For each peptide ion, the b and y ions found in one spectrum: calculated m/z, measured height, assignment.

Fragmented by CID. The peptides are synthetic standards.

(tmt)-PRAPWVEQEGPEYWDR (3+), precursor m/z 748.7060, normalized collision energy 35
242.166 4 b2++; 290.146 2 y2; 326.211 2 b4++; 419.250 15 b5++; 433.196 5 y6++; 461.706 7 y7++;
468.784 20 b6++; 476.225 15 y3; 483.324 5 b2; 526.228 4 y8++; 533.306 58 b7++; 554.361 5 b3;
590.257 5 y9++; 597.335 67 b8++; 639.289 49 y4; 651.414 7 b4; 654.778 5 y10++; 661.856 100 b9++;
690.367 45 b10++; 704.312 18 y11++; 738.893 22 b11++; 768.331 5 y5; 797.352 5 y12++; 803.415 49 b12++;
837.493 15 b5; 845.878 2 y13++; 865.384 33 y6; 881.397 4 y14++; 884.946 18 b13++; 922.405 84 y7;
936.562 40 b6; 959.448 4 y15++; 977.986 11 b14++; 1035.500 100 b15++; 1051.448 25 y8; 1065.604 20 b7;
1179.506 15 y9; 1193.663 7 b8; 1308.549 9 y10; 1322.705 9 b9; 1379.727 7 b10

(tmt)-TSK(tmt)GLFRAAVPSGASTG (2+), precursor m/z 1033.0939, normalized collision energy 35
331.218 1 b1; 418.250 2 b2; 487.257 2 y11++; 560.791 1 y12++; 576.262 62 y7; 617.333 3 y13++;
645.844 1 y14++; 660.414 19 b8++; 675.331 9 y8; 695.932 88 b9++; 745.466 87 b10++; 746.368 15 y9;
775.508 12 b3; 793.993 8 b11++; 817.405 1 y10; 824.473 10 y15++; 832.529 7 b4; 837.509 18 b12++;
866.020 16 b13++; 867.989 19 y16++; 901.538 67 b14++; 945.613 53 b5; 973.506 42 y11; 995.578 19 b16++;
1092.682 10 b6; 1120.575 10 y12; 1233.659 6 y13; 1248.783 8 b7; 1290.680 17 y14; 1319.820 6 b8;
1390.857 15 b9; 1489.926 100 b10; 1647.938 2 y15; 1734.970 8 y16

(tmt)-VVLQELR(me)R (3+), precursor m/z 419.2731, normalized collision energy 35
173.121 2 y2++; 175.119 38 y1; 229.664 100 y3++; 294.185 3 y4++; 329.239 24 b1; 345.236 2 y2;
358.214 3 y5++; 428.307 65 b2; 458.320 3 y3; 464.290 18 y7++; 541.391 93 b3; 587.362 3 y4;
669.450 14 b4; 715.421 1 y5; 798.492 42 b5; 911.576 7 b6

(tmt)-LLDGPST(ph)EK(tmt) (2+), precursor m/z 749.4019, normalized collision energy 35
343.254 7 b1; 376.276 11 y1; 456.338 7 b2; 505.318 19 y2; 571.365 100 b3; 628.387 4 b4;
686.332 9 y3; 773.364 3 y4; 812.472 5 b6; 870.417 3 y5; 927.439 49 y6; 1042.466 5 y7;
1122.528 6 b8; 1155.550 2 y8

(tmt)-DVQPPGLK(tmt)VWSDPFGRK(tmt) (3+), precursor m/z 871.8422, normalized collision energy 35
345.197 23 b1; 376.276 17 y1; 417.263 80 y5++; 444.266 13 b2; 474.777 2 y6++; 572.324 40 b3;
589.398 2 y3; 611.333 2 y8++; 647.400 13 b8++; 660.867 2 y9++; 669.377 5 b4; 696.934 6 b9++;
736.467 2 y4; 766.430 3 b5; 789.974 8 b10++; 823.451 5 b6; 833.519 100 y5; 839.496 26 y10++;
891.004 49 b12++; 896.038 4 y11++; 924.548 4 y12++; 936.535 5 b7; 939.530 2 b13++; 948.546 4 y6;
973.075 8 y13++; 1013.064 11 b14++; 1021.601 82 y14++; 1035.578 6 y7; 1041.575 3 b15++; 1085.630 10 y15++;
1119.625 11 b16++; 1135.165 10 y16++; 1221.658 11 y8; 1293.793 2 b8; 1320.726 5 y9; 1392.861 1 b9;
1781.000 18 b12